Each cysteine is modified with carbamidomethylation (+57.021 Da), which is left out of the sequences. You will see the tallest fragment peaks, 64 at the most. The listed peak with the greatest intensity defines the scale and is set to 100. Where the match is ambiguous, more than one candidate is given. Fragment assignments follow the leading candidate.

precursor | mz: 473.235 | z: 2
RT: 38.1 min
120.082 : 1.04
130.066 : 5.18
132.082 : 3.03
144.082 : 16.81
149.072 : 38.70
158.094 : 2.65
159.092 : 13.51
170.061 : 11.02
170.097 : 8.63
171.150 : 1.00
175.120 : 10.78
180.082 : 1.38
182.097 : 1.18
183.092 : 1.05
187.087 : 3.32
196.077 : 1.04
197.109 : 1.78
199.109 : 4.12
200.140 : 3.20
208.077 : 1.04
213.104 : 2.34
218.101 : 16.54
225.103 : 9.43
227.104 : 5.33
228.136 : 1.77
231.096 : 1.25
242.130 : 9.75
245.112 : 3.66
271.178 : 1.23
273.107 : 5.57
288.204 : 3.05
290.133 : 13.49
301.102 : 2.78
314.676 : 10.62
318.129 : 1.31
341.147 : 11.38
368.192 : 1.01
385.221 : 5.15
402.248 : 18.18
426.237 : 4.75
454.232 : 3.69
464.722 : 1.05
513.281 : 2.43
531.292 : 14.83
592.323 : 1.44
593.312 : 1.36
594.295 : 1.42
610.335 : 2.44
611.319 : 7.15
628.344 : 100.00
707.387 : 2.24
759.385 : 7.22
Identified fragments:
  175.120 y1+ +R
  288.204 y2+ +I
  402.248 y3+ +N
  531.292 y4+ +E
  628.344 y5+ +P
  314.676 y5++
  759.385 y6+ +M
  318.129 b2+ +WM
  158.094 y1-NH3+
  271.178 y2-NH3+
  385.221 y3-NH3+
  513.281 y4-H2O+
  610.335 y5-H2O+
  611.319 y5-NH3+
  290.133 a2+
  464.722 prec-NH3++
  199.109 internal PE-CO
  200.140 internal NI-CO
  227.104 internal PE
  228.136 internal NI
  341.147 internal PEN
  454.232 internal PENI
  159.092 imm W
Interpretation: WMPENIR
Est. probability: 99%
Modifications: none
Protein match: Neuropilin-1 (NRP1, O14786)
Location: 457-463
Neutral mass: 944.455 Da
Order taken from the database: none

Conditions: Sample: Homo sapiens. Fragmentation: HCD.